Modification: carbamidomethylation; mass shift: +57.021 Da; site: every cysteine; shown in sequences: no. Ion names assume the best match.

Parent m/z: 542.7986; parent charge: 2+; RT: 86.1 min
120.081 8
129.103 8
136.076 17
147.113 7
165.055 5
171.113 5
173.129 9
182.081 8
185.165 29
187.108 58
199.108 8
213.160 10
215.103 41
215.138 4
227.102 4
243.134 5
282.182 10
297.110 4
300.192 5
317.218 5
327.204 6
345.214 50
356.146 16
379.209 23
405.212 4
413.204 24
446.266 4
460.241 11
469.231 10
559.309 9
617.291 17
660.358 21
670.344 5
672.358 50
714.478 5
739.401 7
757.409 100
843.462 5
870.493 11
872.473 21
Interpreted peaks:
147.113 y1 +K
345.214 y3 +PT
460.241 y4 +D
559.309 y5 +V
660.358 y6 +T
757.409 y7 +P
379.209 y7^2
870.493 y8 +L
215.103 b2 +DV
129.103 y1-18
327.204 y3-18
739.401 y7-18
187.108 a2
300.192 a3
171.113 internal PT-28
185.165 internal VL-28
199.108 internal PT
213.160 internal VL
413.204 internal PTVD
Proposed peptides:
#1 DVLPTVDPTK 99%
PTMs: none | Formula: C48H81N11O17 | Theoretical neutral mass: 1083.5812 Da | Precursor error: +1.3 ppm | Matched intensity: 67% | Backbone bonds with an ion: 7 of 9 | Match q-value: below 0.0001 | Protein match: Protein FAM177A1 (FAM177A1, Q8N128)

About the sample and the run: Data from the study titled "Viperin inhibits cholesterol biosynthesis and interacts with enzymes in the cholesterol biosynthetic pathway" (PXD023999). The sample was obtained from Homo sapiens. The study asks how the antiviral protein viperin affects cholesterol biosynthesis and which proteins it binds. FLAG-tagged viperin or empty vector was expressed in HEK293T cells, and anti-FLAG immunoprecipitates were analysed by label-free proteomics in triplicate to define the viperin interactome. Cleavage enzyme: trypsin. Fragmentation by HCD; spectra measured on Orbitrap Fusion.